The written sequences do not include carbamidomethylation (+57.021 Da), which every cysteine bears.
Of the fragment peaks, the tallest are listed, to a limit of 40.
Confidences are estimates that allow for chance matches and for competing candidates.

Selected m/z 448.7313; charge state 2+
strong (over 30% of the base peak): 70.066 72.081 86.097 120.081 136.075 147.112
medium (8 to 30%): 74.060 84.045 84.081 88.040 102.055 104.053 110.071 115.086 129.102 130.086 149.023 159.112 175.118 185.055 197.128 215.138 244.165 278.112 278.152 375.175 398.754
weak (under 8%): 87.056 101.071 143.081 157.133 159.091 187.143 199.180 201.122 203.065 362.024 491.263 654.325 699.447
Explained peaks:
72.081  V immonium
84.045  E-H2O immonium
84.081  K-NH3 immonium
86.097  L/I immonium
87.056  N immonium
102.055  a_1
104.053  M immonium
129.102  y_1-H2O
130.086  y_1-NH3
136.075  Y immonium
147.112  y_1
215.138  a_2
278.112  int YN
278.152  y_2
491.263  y_4
654.325  y_5
Top candidate: ELYNVMK [0.95]
Modifications: none | Monoisotopic mass: 895.4473 Da | Share of listed intensity explained: 55% | Backbone bonds with an ion: 4 of 6 | Measured neutral mass: 895.448 Da

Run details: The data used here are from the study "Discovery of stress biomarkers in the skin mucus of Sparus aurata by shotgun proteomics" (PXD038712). Taxon: Sparus aurata. Recorded for this sample: material: skin mucus; treatment: hypoxia. Protease: trypsin. Measured on Q Exactive.